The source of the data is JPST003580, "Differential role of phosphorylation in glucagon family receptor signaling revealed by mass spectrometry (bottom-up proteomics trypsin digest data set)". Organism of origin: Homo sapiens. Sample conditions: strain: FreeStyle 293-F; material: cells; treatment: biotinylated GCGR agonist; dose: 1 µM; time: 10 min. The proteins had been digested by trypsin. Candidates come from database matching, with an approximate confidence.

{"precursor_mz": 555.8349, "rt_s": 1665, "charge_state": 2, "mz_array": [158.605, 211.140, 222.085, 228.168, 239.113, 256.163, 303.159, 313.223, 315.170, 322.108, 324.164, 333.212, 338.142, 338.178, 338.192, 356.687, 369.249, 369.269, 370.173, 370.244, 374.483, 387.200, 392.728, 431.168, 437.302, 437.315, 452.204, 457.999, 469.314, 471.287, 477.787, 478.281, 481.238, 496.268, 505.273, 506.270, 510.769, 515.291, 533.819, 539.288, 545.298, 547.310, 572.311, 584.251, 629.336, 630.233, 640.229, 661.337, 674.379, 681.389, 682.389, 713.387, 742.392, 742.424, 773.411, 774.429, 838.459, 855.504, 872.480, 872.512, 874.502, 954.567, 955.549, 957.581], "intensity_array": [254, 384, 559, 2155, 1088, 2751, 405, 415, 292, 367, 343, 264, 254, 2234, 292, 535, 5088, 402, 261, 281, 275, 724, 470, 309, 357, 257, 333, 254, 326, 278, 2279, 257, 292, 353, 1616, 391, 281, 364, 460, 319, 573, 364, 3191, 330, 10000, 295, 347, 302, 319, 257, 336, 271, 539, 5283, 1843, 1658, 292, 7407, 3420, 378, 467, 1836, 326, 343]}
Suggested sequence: [Carbamidomethyl]-VVLIGGKPDR (confidence 0.85)
PTMs: carbamidomethylation on the N-terminus
Calculated mass: 1109.6557 Da
Error: -0.4 ppm
Matched intensity: 61%
Cleavages seen: 7 of 9
Organism: Homo sapiens
Observed mass: 1109.655 Da
Order not fixed by the main ion series: P8-R10
Annotation:
- a2, 228.168
- b2, 256.163
- y6^2, 315.170
- b3, 369.249
- y3-NH3, 370.173
- y3, 387.200
- y9^2, 477.787
- y4, 515.291
- precursor-NH3^2, 547.310
- y5, 572.311
- y6, 629.336
- y7, 742.424
- y8, 855.504
- y9, 954.567